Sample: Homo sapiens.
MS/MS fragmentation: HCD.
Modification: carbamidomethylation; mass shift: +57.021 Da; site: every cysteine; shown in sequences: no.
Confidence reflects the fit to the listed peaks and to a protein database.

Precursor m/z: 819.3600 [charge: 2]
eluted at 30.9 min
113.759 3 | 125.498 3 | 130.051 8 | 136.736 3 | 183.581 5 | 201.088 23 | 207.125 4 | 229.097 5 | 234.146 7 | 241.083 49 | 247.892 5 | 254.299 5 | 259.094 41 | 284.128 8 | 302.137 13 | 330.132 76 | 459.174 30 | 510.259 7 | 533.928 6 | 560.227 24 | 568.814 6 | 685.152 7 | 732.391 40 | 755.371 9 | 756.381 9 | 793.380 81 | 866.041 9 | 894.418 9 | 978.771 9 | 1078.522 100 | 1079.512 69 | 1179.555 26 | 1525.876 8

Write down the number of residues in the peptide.
Number of residues: 15.

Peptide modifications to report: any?
Yes, the following: acetylation on the N-terminus.

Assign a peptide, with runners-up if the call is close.
[+42.0106]-SEAETPSTPGEFESK [very likely]

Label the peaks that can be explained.
130.051 is b1, 201.088 is internal EA, 234.146 is y2, 241.083 is b2-H2O, 259.094 is b2, 284.128 is internal PGE, 302.137 is a3, 330.132 is b3, 459.174 is b4, 510.259 is y4, 560.227 is b5, 793.380 is y7, 894.418 is y8, 1078.522 is y10, 1179.555 is y11

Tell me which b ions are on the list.
b1, b2, b3, b4 and b5.